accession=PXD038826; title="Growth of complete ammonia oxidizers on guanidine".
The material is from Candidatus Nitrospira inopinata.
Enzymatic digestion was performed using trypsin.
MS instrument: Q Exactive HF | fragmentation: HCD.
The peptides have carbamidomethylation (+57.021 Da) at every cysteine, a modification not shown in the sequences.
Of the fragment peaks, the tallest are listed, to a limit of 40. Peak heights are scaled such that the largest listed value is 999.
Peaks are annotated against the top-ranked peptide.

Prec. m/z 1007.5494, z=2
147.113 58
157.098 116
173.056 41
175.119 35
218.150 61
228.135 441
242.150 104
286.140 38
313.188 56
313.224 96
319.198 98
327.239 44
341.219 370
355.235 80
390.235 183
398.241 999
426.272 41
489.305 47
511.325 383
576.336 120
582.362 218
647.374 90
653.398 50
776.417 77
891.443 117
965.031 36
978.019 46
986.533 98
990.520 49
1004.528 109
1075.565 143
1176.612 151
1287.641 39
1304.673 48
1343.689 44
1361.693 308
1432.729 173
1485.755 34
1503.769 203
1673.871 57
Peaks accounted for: 147.113 y1, 218.150 y2, 319.198 y3, 390.235 y4, 489.305 y5, 576.336 y6, 647.374 y7, 776.417 y8, 891.443 y9, 1004.528 y10, 1075.565 y11, 1176.612 y12, 1304.673 y13, 1361.693 y14, 1432.729 y15, 1503.769 y16, 1673.871 y18, 157.098 b1, 228.135 b2, 341.219 b3, 398.241 b4, 511.325 b5, 582.362 b6, 653.398 b7, 1287.641 y13-NH3, 1343.689 y14-H2O, 1485.755 y16-H2O, 313.224 a3, 242.150 internal ALG, 313.188 internal GIAA, 355.235 internal ALGI
Top candidate: [Carbamyl]-LALGIAAGQTALDEASVATAK
Conf.: 0.90
PTMs: carbamylation on the N-terminus
Molecular formula: C86H148N24O31
Mass error: +5.0 ppm
Intensity explained: 92%
Bonds covered: 20 of 20
Species: Candidatus Nitrospira
Order not fixed by the main ion series: none